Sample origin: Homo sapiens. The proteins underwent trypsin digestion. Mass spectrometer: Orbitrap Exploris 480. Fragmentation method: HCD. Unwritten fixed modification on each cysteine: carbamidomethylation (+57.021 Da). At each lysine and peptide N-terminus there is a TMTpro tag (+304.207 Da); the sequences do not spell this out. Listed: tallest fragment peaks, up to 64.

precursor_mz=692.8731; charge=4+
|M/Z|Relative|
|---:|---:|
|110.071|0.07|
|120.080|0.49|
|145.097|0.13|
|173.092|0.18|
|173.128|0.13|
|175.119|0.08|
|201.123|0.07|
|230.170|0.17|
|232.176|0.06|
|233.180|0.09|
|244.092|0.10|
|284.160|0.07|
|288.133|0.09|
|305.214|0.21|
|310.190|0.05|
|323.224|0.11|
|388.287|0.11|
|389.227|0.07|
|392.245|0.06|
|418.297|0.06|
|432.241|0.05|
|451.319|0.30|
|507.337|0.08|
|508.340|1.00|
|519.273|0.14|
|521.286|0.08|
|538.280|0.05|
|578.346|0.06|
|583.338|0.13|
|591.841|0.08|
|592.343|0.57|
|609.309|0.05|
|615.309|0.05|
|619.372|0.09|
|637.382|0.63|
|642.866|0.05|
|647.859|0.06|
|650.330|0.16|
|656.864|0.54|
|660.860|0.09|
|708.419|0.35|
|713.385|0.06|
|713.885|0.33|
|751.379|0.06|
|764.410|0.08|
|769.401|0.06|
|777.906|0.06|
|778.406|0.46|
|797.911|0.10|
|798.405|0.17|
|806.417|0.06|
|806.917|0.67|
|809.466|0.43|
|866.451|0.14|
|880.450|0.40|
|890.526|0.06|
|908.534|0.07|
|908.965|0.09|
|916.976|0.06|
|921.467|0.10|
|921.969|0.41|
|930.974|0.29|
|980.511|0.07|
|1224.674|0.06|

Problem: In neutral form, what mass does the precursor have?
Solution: 2767.463 Da, the result of (m/z minus 1.00728) times 4.

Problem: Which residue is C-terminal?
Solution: Lysine, symbol K.

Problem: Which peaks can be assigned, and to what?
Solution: y1 at 451.32, y2 at 508.34, y3 at 637.38, y4 at 708.42, y5 at 809.47, y6 at 908.53, b1 at 392.25, b2 at 521.29, b3 at 650.33, b4 at 751.38, b5²⁺ at 592.34, b6²⁺ at 656.86, b7²⁺ at 713.89, b8²⁺ at 778.41, b9²⁺ at 806.92, b10²⁺ at 880.45, b11²⁺ at 930.97, b12²⁺ at 980.51, y3-H2O at 619.37, y3-H2O²⁺ at 310.19, y6-H2O at 890.53, b5-H2O²⁺ at 583.34, b6-H2O²⁺ at 647.86, b8-H2O²⁺ at 769.40, b9-H2O²⁺ at 797.91, b9-NH3²⁺ at 798.41, b11-H2O²⁺ at 921.97, TA-CO internal at 145.10, TA internal at 173.09, TV-CO internal at 173.13, TV internal at 201.12, EN internal at 244.09, immonium F at 120.08, tag ion at 305.21

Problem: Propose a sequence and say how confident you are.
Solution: SEETKENEGFTVTAEGK [99%]

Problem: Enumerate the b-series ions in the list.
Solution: b1, b2, b3, b4, b5, b6, b7, b8, b9, b10, b11 and b12.

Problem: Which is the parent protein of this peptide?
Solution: Complement C3 (C3, P01024), residues 1321 to 1337.

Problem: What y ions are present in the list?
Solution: y1, y2, y3, y4, y5 and y6.

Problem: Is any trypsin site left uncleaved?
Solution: No cut occurred after K5, so the count is 1.